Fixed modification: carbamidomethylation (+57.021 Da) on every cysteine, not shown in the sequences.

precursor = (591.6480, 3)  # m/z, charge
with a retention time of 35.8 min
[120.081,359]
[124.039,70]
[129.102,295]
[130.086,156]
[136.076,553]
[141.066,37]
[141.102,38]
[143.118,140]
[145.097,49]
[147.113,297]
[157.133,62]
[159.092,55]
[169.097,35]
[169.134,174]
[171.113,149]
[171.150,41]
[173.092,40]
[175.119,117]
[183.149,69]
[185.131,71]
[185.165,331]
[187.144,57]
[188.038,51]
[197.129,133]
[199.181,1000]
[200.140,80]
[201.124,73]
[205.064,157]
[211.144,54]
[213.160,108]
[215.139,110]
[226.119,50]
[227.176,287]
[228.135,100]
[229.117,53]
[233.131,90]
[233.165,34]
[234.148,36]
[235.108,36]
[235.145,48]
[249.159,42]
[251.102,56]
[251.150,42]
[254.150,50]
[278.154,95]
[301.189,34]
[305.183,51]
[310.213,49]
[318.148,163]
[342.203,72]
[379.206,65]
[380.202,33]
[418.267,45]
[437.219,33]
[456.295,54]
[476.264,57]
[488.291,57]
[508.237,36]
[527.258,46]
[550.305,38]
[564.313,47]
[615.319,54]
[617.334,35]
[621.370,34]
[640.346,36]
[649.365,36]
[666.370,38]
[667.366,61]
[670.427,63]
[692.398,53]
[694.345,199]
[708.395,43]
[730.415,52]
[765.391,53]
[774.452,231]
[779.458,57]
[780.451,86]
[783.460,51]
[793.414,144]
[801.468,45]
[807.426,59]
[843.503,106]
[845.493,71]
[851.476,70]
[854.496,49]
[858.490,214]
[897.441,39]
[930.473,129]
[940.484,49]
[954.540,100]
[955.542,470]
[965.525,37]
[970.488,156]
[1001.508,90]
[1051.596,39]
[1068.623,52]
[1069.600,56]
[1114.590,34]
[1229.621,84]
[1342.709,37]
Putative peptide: LGM[+15.9949]IIDLAHVSVETMK, 99%
Monoisotopic mass: 1771.9212 Da
Error: +0.5 ppm
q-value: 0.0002
Precursor neutral mass: 1771.922 Da
Order not fixed by the main ion series: L1-G2, S11-E13
Peak identities:
147.113 y1
278.154 y2
379.206 y3
694.345 y6
793.414 y7
930.473 y8
1001.508 y9
1114.590 y10
1229.621 y11
615.319 y11++
1342.709 y12
171.113 b2
318.148 b3
129.102 y1-H2O
130.086 y1-NH3
254.150 b3-CH4SO
143.118 a2

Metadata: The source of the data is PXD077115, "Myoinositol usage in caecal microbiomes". Sample from Gallus gallus. Experimental condition: material: enrichment culture cell pellet from caecal digesta; treatment: 13C-labelled myo-inositol, 1 mM; dose: 1 mM; time: 8 hour incubation; medium: anaerobic minimal medium, 39 °C. enzyme=trypsin. The instrument was Q Exactive HF, and the fragmentation method was HCD.